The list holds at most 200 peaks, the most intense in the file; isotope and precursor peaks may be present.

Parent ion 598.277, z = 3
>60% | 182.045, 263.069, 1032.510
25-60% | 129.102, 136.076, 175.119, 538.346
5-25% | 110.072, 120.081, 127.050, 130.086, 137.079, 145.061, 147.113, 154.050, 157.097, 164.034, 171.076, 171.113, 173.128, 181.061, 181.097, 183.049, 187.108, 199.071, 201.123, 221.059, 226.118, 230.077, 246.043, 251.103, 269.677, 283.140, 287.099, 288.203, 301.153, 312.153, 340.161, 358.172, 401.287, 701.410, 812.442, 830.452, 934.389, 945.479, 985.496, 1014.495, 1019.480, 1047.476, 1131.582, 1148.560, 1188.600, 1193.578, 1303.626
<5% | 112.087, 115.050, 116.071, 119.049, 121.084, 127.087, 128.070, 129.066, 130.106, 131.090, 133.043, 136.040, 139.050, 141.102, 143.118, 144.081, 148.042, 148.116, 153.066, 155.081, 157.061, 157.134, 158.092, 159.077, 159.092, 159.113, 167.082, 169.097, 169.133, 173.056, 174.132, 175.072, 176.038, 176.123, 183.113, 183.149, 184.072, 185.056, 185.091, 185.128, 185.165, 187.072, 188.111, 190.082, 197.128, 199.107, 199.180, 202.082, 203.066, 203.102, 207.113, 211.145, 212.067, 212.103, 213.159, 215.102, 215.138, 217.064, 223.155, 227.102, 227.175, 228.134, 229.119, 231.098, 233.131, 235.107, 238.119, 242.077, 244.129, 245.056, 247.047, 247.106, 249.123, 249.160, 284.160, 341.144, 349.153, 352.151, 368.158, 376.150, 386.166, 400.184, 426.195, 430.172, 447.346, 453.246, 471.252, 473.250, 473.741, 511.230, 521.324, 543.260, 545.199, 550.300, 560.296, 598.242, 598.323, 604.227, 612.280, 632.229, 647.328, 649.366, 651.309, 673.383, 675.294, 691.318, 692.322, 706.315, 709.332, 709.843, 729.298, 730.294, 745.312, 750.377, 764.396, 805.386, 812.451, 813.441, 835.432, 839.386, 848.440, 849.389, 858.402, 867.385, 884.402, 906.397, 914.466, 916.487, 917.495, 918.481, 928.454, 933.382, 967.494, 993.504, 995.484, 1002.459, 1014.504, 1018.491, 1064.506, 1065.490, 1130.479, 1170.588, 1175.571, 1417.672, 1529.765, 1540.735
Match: DM[+15.9949]LGGN[+0.9840]GVSDEYHIIR (98%)
Chemical formula: C75H117N21O28S
Matched intensity: 48%
Bond coverage: 13 of 15
Precursor neutral mass: 1791.809 Da
Order not shown by the fragments: D1-M2
Marked peaks: Imm-H at 110.072; Imm-R-NH3 at 112.087; int(GG) at 115.050; int(GV-CO) at 129.102; int(GV-CO) isotope at 130.106; Imm-Y at 136.076; Imm-Y isotope at 137.079; int(LG-CO) at 143.118; int(GN[+0.9840]-CO) at 145.061; int(GV) at 157.097; y1-NH3 at 158.092; int(VS-CO) at 159.113; int(VS-H2O) at 169.097; int(LG) at 171.113; int(GN[+0.9840]) at 173.056; int(SD-CO) at 175.072; y1 at 175.119; y1 isotope at 176.123; int(SD-H2O) at 185.056; int(VS) at 187.108; int(VS) isotope at 188.111; b2-CH4SO at 199.071; int(II-CO) at 199.180; int(SD) at 203.066; int(GVS-H2O) at 226.118; int(II) at 227.175; int(LGG) at 228.134; int(GGN[+0.9840]) at 230.077; int(GVS) at 244.129; b2-H2O at 245.056; b2 at 263.069; y4 2+ at 269.677; int(GGN[+0.9840]G) at 287.099; y2 at 288.203; b3-CH4SO at 312.153; b3 at 376.150; y3 at 401.287; int(EYH) at 430.172; y4-NH3 at 521.324; y4 at 538.346; int(DEYH) at 545.199; y5 at 701.410; y13 2+ at 709.332; y6-H2O at 812.442; y6-H2O isotope at 813.441; y6 at 830.452; y7-NH3 at 928.454; y7 at 945.479; y8-H2O at 1014.504; y8 at 1032.510; y9 at 1131.582; y10-H2O at 1170.588; y10 at 1188.600; y11 at 1303.626; y13 at 1417.672

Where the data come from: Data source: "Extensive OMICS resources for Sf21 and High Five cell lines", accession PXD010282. Species in the dataset: Spodoptera frugiperda and Trichoplusia ni. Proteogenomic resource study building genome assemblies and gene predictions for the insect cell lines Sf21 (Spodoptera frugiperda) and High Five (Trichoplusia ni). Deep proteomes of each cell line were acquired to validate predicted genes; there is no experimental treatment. Sample conditions: strain: Sf21; material: cells; extract: tryptic peptides, high pH reversed-phase prefractionated; method: MaxQuant Andromeda peak list, HCD FTMS. The proteins had been digested by trypsin. Where isotope peaks gave a fragment's charge, it was converted to its singly charged m/z.